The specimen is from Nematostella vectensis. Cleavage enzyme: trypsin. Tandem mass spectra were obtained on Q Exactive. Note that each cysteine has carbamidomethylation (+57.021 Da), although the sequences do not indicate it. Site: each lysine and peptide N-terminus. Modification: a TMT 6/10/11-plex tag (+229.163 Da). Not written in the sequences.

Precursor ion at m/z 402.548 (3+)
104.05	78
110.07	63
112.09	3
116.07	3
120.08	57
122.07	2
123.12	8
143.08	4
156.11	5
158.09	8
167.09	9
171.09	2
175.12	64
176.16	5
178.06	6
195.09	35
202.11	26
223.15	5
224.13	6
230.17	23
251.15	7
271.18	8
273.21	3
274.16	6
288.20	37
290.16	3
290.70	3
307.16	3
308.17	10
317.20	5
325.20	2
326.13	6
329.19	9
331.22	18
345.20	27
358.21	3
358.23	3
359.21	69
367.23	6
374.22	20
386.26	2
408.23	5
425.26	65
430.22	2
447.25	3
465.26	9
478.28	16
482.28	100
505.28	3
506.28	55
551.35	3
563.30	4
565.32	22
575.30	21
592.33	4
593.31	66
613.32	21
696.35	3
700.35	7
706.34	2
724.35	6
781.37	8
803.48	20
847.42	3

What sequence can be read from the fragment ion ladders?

The neutral mass is 1204.622 Da for the 3+ precursor at m/z 402.548.

Here is the y series, read from the C-terminus and starting from water plus a proton (19.018):
y1 175.12: +156.10 = R
y2 288.20: +113.08 = L/I
y3 425.26: +137.06 = H
y4 482.28: +57.02 = G
y5 613.32: +131.04 = M
y6 700.35: +87.03 = S
y7 847.42: +147.07 = F
MH+ minus the last y ion: 358.21 = E with the terminal +229.16

b series, N-terminal end first, starting from the mass of a proton (1.007):
b1 359.21: +358.20 = E with the terminal +229.16
b2 506.28: +147.07 = F
b3 593.31: +87.03 = S
b4 724.35: +131.04 = M
b5 781.37: +57.02 = G
From the end of the b ladder to the whole peptide (MH+, less water): 406.25 = residues left unassigned

The matching sequence is EFSMGHLR, which has a calculated mass of 1204.623 Da. The masses do not tell L from I, so that choice is not read from the ladders.

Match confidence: very high, 99%
Assignments:
175.12  y1
288.20  y2
425.26  y3
482.28  y4
613.32  y5
307.16  y5^2
700.35  y6
847.42  y7
359.21  b1
506.28  b2
593.31  b3
724.35  b4
781.37  b5
158.09  y1-17
271.18  y2-17
408.23  y3-17
465.26  y4-17
575.30  b3-18
706.34  b4-18
331.22  a1
478.28  a2
565.32  a3
696.35  a4
167.09  int GH-28
195.09  int GH
223.15  int HL-28
251.15  int HL
308.17  int GHL
326.13  int MGH
104.05  immonium M
110.07  immonium H
112.09  immonium R-17
120.08  immonium F
230.17  cleaved tag